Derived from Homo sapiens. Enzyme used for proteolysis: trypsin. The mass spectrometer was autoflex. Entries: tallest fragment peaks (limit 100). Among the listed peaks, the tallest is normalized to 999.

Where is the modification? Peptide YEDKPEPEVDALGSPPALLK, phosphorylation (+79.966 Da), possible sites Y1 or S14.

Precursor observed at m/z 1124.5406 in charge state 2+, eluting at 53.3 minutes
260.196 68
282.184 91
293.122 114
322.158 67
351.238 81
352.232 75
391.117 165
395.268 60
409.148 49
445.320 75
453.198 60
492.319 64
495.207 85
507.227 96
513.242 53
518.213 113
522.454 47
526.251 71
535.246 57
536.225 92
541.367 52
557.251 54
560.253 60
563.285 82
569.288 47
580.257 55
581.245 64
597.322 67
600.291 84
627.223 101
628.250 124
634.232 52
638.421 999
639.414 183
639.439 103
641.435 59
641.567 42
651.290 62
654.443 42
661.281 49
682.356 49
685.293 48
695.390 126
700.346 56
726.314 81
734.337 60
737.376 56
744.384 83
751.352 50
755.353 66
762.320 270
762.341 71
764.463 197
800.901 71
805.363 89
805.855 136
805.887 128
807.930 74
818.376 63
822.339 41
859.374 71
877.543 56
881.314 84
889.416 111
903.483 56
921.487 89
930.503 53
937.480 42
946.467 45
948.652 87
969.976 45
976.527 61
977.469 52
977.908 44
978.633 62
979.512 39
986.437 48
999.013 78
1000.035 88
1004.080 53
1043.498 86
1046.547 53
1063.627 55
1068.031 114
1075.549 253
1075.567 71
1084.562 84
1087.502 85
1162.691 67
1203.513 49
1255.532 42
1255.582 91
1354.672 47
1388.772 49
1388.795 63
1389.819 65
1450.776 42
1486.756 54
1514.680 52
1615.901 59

The ions b4 at 536.225, b7 at 859.374 and b9 at 1087.502 fit S14 and not Y1. The peptide is YEDKPEPEVDALGS(+79.97)PPALLK; the site is S14.

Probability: 99%
Explained peaks: 638.42 = y6, 762.32 = b6, 1075.55 = precursor-H3PO4 2+, 764.46 = y8-H3PO4, 518.21 = b4-H2O, 889.42 = b17-H3PO4 2+, 536.23 = b4, 805.36 = b15-H3PO4 2+, 1087.50 = b9, 807.93 = y16-H3PO4 2+, 859.37 = b7, 260.20 = y2, 1162.69 = y12-H3PO4, 877.54 = y9-H3PO4, 1063.63 = y11-H3PO4, 1486.76 = y14, 1046.55 = y10, 541.37 = y5, 409.15 = int ALGS(+79.97), 1388.77 = y14-H3PO4, 685.29 = b12-NH3 2+, 986.44 = b18-NH3 2+, 969.98 = y18-NH3 2+, 1255.53 = b11-H2O